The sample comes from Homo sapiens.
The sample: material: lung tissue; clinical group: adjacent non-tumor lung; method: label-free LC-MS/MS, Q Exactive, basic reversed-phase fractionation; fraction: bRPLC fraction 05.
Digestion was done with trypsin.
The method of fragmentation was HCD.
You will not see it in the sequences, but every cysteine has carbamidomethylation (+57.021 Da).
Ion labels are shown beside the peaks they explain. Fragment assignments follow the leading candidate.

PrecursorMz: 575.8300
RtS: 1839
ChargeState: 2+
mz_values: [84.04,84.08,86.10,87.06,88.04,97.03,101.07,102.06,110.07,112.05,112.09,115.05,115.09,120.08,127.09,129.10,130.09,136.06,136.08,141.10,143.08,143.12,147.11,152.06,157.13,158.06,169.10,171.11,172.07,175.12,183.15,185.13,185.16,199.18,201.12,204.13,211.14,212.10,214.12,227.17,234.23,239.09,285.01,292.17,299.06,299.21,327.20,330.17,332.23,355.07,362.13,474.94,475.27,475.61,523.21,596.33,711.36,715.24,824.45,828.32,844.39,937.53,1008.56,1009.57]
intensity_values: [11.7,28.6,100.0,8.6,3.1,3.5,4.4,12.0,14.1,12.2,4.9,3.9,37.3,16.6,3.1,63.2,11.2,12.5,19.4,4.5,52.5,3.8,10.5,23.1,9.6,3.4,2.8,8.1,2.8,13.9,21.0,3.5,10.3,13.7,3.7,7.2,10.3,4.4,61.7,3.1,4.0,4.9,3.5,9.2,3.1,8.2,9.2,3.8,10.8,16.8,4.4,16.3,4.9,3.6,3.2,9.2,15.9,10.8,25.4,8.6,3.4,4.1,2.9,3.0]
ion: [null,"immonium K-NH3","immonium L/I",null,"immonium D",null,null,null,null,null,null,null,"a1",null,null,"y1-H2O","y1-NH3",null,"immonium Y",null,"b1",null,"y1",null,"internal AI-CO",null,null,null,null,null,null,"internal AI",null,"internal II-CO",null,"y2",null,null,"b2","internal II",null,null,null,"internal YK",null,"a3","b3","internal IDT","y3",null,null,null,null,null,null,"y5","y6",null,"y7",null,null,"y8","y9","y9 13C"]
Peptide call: [Carbamyl]-VAIIDTYKGK [0.99]
PTMs: carbamylation on the N-terminus
Chemical formula: C52H87N13O16
Intensity explained: 63%
Cleavages seen: 8 of 9
Species: Homo sapiens
Order not fixed by the main ion series: T6-Y7